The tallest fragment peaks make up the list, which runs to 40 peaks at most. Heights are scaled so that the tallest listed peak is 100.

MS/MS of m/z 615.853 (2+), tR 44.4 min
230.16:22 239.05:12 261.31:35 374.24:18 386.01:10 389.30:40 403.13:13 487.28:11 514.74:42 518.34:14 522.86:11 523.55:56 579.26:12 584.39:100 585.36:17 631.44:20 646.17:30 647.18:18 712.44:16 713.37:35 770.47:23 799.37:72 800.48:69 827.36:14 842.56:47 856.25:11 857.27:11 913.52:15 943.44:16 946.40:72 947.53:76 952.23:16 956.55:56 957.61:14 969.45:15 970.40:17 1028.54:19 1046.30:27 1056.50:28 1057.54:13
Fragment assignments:
389.30 → y3 +TLR
518.34 → y4 +E
631.44 → y5 +L
487.28 → y7^2+ +WR
713.37 → b5
842.56 → b6 +E
943.44 → b7 +T
1056.50 → b8 +L
770.47 → y6-NH3
230.16 → a2
1057.54 → b8 isotope
Plausible peptides:
#1 [Carbamidomethyl]-SLWRLETLR - weak, 55%

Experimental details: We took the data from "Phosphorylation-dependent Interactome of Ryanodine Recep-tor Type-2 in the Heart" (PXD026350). The sample was prepared from Mus musculus. Recorded for this sample: material: heart ventricle lysate. Digestion protease: trypsin. Instrument = LTQ Orbitrap Discovery; fragmentation = CID. Fragment m/z values are accurate only to about 0.5.